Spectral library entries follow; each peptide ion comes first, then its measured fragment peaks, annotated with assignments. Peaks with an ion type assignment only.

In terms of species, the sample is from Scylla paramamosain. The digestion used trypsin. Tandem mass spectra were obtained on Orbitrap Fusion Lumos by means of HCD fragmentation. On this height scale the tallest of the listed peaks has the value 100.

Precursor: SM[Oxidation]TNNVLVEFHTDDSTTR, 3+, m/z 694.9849
110.07 : 100 immonium H, 464.25 : 64 y4, 175.12 : 62 y1, 795.35 : 52 y7, 579.27 : 45 y5, 120.08 : 35 immonium F
216.10 : 30 internal-TN, 229.09 : 27 internal-NN, 185.17 : 24 internal-VL-CO, 932.41 : 24 y8, 285.13 : 24 internal-FH, 235.07 : 23 b2
171.08 : 23 b2-CH4SO, 1079.48 : 22 y9, 213.16 : 22 internal-VL, 186.12 : 21 internal-NV-CO, 158.09 : 21 y1-NH3, 328.16 : 19 internal-NNV
1208.52 : 17 y10, 330.14 : 16 internal-TNN, 102.06 : 15 immonium E, 1307.59 : 15 y11, 214.12 : 15 internal-NV, 1190.51 : 12 y10-H2O
239.11 : 12 internal-HT, 259.14 : 12 y2-NH3, 257.14 : 12 internal-FH-CO, 457.70 : 12 y8-H2O++, 272.12 : 12 b3-CH4SO, 466.71 : 10 y8++
414.18 : 10 internal-EFH
Confidence: high